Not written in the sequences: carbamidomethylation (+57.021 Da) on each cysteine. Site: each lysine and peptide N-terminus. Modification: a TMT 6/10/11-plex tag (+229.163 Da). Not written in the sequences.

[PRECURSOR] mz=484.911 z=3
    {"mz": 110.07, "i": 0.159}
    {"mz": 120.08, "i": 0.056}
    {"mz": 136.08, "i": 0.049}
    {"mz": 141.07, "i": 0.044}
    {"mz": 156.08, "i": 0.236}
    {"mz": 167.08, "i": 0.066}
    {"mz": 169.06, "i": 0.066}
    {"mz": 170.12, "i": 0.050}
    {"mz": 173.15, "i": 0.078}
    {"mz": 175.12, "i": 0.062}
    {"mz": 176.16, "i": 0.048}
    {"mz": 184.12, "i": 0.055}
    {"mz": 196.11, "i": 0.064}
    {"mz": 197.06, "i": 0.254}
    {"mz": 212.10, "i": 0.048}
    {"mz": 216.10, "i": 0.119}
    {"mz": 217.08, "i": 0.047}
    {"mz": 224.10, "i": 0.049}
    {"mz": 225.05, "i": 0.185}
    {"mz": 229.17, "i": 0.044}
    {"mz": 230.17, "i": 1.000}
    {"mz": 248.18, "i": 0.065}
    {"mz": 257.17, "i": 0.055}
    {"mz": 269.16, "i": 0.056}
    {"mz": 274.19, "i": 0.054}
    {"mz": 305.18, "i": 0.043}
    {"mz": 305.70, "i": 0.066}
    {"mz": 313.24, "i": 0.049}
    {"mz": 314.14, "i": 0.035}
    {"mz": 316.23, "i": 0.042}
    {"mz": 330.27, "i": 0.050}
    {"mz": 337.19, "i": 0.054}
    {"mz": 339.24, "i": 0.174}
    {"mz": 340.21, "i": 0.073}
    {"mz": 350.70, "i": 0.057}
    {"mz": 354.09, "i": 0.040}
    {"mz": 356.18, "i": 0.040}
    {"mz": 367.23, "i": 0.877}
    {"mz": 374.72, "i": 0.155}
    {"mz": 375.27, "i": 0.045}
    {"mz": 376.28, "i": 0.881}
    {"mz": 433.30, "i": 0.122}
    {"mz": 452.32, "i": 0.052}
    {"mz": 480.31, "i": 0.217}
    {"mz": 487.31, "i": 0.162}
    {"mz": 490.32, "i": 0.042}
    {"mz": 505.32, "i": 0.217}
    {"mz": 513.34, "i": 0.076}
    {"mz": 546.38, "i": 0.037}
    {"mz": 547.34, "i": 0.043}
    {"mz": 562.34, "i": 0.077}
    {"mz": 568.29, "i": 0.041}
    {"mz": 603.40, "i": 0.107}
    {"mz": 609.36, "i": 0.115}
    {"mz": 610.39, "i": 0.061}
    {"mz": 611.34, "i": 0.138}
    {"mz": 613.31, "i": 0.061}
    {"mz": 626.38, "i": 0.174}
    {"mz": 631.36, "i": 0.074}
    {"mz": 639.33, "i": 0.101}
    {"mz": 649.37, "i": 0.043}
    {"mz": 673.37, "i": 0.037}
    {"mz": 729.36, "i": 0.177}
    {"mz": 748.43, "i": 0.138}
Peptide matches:
* HIEDS[+79.9663]GEK, near certain
Mods: phosphorylation on S5 | Molecular formula: C53[13C]8H100N13[15N]2O23P | Calculated mass: 1451.7063 Da | Bonds covered: 6 of 7 | From protein: Secretogranin-1 (Chgb, P16014) | Species: Mus musculus | Observed mass: 1451.711 Da | Order not shown by the fragments: D4-S5
Peak assignments:
- 110.07: imm H
- 184.12: b(1)^2
- 230.17: whole tag
- 305.18: b(3)^2
- 339.24: a(1)
- 367.23: b(1)
- 376.28: y(1)
- 452.32: a(2)
- 480.31: b(2)
- 487.31: y(2)-H2O
- 505.32: y(2)
- 562.34: y(3)
- 609.36: b(3)
- 631.36: y(4)-H3PO4

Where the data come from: Species sampled: Mus musculus. Conditions of this sample: strain: C57BL/6J; material: pancreatic islets.